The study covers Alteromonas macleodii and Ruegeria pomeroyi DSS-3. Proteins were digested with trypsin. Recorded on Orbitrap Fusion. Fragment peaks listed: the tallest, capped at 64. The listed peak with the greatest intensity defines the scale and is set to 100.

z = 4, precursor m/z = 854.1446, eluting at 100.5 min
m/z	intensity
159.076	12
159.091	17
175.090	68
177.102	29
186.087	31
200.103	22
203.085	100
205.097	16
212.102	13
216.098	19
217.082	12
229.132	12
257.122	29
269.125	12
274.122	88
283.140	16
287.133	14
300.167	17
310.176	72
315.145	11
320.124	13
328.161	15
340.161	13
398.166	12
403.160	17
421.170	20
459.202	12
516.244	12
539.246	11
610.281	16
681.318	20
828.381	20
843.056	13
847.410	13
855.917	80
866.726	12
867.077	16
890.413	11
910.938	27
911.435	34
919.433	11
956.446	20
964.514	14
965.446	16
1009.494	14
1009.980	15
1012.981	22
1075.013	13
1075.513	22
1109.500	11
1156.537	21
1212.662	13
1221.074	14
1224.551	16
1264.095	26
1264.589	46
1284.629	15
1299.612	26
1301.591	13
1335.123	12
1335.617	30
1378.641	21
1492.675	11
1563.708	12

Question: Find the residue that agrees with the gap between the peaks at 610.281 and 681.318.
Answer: The difference is 71.037, which corresponds to alanine (A), residue mass 71.037.

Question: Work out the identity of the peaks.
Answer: y2 310.176; y4 539.246; y5 610.281; y6 681.318; y7 828.381; y8 965.446; y13 1492.675; y14 1563.708; y18 2+ 1009.494; y19 2+ 1075.013; y20 2+ 1156.537; y22 2+ 1264.095; y22 3+ 843.056; y23 2+ 1299.612; y23 3+ 866.726; y24 2+ 1335.123; y24 3+ 890.413; y25 2+ 1378.641; y25 3+ 919.433; b2 203.085; b3 274.122; b6 459.202; b21 2+ 1009.980; a2 175.090; int(SA) 159.076; int(NA) 186.087; int(AQ) 200.103; int(QS) 216.098; int(GAQ) 257.122; int(AQS-H2O) 269.125; int(AQS) 287.133; y19 2+ M+1 1075.513; y22 2+ M+1 1264.589; y24 2+ M+1 1335.617

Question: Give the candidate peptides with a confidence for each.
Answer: AMAAGGAQSAASQYMNALRAPEATEHFAANDYK
P(correct): 99%